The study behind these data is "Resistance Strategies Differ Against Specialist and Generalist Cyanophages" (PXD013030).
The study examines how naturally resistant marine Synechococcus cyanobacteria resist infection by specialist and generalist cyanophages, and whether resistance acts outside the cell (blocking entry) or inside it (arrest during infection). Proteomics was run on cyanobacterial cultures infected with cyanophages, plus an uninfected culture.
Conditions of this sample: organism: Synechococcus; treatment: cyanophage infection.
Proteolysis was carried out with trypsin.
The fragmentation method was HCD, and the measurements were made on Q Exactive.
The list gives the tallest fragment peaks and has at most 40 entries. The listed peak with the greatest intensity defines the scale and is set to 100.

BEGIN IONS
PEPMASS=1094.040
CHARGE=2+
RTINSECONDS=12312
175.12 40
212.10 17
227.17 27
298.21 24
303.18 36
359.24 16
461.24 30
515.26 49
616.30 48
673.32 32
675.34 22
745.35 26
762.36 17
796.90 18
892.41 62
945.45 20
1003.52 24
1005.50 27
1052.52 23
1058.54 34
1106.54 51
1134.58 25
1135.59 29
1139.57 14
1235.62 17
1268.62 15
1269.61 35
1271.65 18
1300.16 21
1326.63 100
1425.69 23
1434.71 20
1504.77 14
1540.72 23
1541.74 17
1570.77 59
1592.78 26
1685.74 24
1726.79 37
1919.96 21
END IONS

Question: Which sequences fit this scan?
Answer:
  LLAYGEDVGYTIFETPDQR - 0.90

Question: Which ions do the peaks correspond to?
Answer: y1 +R (175.12); y2 +Q (303.18); y4 +PD (515.26); y5 +T (616.30); y6 +E (745.35); y7 +F (892.41); y8 +I (1005.50); y9 +T (1106.54); y10 +Y (1269.61); y11 +G (1326.63); y12 +V (1425.69); y13 +D (1540.72); y15 +GE (1726.79); b2 +LL (227.17); b3 +A (298.21); b7 (762.36)

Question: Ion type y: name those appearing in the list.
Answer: y1, y2, y4, y5, y6, y7, y8, y9, y10, y11, y12, y13 and y15.

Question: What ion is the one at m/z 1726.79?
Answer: m/z 1726.79 is identified as y15, representing the last 15 residues (GEDVGYTIFETPDQR), charge 1+.